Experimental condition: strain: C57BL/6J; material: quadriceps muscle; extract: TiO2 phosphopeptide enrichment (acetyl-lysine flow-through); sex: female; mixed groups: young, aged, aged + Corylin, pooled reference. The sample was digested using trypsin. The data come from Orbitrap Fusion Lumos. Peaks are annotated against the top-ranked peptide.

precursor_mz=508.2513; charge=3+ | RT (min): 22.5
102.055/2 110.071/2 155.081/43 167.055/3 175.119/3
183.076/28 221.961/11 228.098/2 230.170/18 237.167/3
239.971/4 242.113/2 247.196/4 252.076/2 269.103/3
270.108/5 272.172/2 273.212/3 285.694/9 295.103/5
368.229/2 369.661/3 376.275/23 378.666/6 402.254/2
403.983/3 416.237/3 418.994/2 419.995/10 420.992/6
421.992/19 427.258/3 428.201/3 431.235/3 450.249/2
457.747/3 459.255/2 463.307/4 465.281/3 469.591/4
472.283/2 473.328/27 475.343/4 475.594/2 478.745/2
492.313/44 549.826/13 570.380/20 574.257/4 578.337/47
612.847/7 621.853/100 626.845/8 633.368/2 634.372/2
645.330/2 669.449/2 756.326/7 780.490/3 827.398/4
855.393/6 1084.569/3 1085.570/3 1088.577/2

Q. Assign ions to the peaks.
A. y1+ +K(+229.16) at 376.28, y2+ +P at 473.33, y2++ at 237.17, y3+ +P at 570.38, y3++ at 285.69, y4+ +V at 669.45, y7++ +GTR at 492.31, y8++ +D at 549.83, y9++ +G at 578.34, y10++ +S at 621.85, y10-H2O++ at 612.85, b2-H3PO4+ at 183.08, b3-H3PO4+ at 270.11, b8-H3PO4+ at 756.33, b8-H3PO4++ at 378.67, b9-H3PO4+ at 855.39, b9-H3PO4++ at 428.20, precursor-H3PO4+++ at 475.59, intact tag at 230.17

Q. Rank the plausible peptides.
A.
- (+42.01)-S(+79.97)ASGDGTRVPPK(+229.16), probability 0.95
- (+42.01)-SAS(+79.97)GDGTRVPPK(+229.16), probability 0.05
These differ only in where the modification sits.

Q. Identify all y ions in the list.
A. y1, y2, y3, y4, y7, y8, y9 and y10.

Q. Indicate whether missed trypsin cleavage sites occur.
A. Yes; the enzyme missed 1, after R8.

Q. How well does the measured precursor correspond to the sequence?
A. Calculated m/z: 508.2537; error: -4.6 ppm.

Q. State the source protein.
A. Perilipin-4 (Plin4, O88492), residues 2 to 13.